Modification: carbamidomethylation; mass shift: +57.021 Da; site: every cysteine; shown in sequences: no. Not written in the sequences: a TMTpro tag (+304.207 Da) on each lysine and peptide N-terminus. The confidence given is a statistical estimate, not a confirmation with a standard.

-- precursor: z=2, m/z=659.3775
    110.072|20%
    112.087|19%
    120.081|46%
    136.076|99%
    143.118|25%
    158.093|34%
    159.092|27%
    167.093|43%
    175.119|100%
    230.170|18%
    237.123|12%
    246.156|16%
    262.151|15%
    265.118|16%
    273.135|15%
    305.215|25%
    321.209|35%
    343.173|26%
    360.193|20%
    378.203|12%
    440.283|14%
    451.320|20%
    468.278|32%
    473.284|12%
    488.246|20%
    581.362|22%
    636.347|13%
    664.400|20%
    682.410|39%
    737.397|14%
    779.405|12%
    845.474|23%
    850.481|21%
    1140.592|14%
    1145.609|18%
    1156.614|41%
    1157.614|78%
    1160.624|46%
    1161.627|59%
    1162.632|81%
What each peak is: y1+ = 175.119, y2+ = 246.156, y4+ = 473.284, y5+ = 636.347, y6+ = 737.397, y7+ = 850.481, b1+ = 468.278, b2+ = 581.362, b3+ = 682.410, b4+ = 845.474, y1-NH3+ = 158.093, y3-NH3+ = 343.173, b3-H2O+ = 664.400, a1+ = 440.283, internal TY-CO = 237.123, internal TY = 265.118, internal LTY-H2O = 360.193, internal LTY = 378.203, imm. R-NH3 = 112.087, imm. Y = 136.076, tag ion = 305.215
Best match: YLTYLNAR
Confidence: 99%
Alternatives: nothing close
PTMs: only the fixed ones
Molecular formula: C55[13C]7H97N13[15N]2O16
Theoretical neutral mass: 1316.7413 Da
Explained intensity: 48%
Bonds covered: 6 of 7
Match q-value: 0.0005
Protein: Choline transporter-like protein 2 (SLC44A2, Q8IWA5)
Protein positions: 120-127
Protein's organism: Homo sapiens
Observed mass: 1316.740 Da

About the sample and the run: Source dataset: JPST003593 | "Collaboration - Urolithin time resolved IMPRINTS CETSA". The analysed material came from Homo sapiens. Experimental condition: strain: HEK293; material: cells; fraction: 18. Protein digestion was performed with trypsin. MS2 spectra: HCD, acquired on Q Exactive.